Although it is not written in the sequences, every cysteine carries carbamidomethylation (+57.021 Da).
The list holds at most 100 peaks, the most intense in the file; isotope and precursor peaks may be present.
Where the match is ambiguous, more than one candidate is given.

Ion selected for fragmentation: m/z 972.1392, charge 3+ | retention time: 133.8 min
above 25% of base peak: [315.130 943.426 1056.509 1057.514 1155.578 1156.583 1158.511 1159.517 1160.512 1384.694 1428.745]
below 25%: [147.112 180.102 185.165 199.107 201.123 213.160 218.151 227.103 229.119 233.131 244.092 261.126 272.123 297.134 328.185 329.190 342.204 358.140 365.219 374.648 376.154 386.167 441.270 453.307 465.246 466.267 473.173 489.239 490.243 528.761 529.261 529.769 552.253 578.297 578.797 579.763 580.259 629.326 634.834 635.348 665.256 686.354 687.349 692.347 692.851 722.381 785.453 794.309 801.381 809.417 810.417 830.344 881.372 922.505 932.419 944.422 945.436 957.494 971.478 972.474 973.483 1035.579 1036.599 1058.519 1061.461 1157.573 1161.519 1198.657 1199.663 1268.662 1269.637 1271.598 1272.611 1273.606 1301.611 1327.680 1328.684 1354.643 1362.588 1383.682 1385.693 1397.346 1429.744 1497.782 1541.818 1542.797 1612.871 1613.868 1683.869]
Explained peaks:
147.11 y(1) +K
218.15 y(2) +A
365.22 y(3) +F
466.27 y(4) +T
629.33 y(5) +Y
686.35 y(6) +G
801.38 y(7) +D
932.42 y(8) +M
1061.46 y(9) +E
1158.51 y(10) +P
579.76 y(10)(2+)
1271.60 y(11) +L
552.25 b(5)
830.34 b(7) +YD
943.43 b(8) +I
1056.51 b(9) +I
528.76 b(9)(2+)
1155.58 b(10) +V
578.30 b(10)(2+)
1268.66 b(11) +L
634.83 b(11)(2+)
1383.68 b(12) +D
692.35 b(12)(2+)
201.12 y(2)-17
1354.64 y(12)-64
185.17 internal IV-28
199.11 internal PE-28
213.16 internal IV
227.10 internal PE
229.12 internal DI
233.13 internal LM[Oxidation]-28
261.13 internal LM[Oxidation]
328.19 internal VLD
342.20 internal DII
358.14 internal PEM
376.15 internal DLM[Oxidation]
441.27 internal DIIV
473.17 internal PEMD
489.24 internal LDLM[Oxidation]
329.19 internal VLD isotope
490.24 internal LDLM[Oxidation] isotope
529.26 b(9)(2+) isotope
578.80 b(10)(2+) isotope
580.26 y(10)(2+) isotope
692.85 b(12)(2+) isotope
944.42 b(8) isotope
1057.51 b(9) isotope
1058.52 b(9) 2nd isotope
1156.58 b(10) isotope
1159.52 y(10) isotope
1160.51 y(10) 2nd isotope
1161.52 y(10) 3rd isotope
1272.61 y(11) isotope
1273.61 y(11) 2nd isotope
1384.69 b(12) isotope
1385.69 b(12) 2nd isotope
Peptide: AQTNHYDIIVLDLM[Oxidation]LPEMDGYTFAK (0.99)
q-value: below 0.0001; Source protein: DNA-binding response regulator (B9G79_02500, A0A1Z3N4W0); Residues: 40-64; Observed mass: 2913.396 Da; Residues the ladder does not order: A1-H5, Y6-D7, L13-M14

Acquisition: Recorded for this sample: organism: Bdellovibrio bacteriovorus; material: cells; extract: whole cell extract; method: Q Exactive, HCD, 120 min gradient. enzyme=trypsin. Peptide fragmentation: HCD.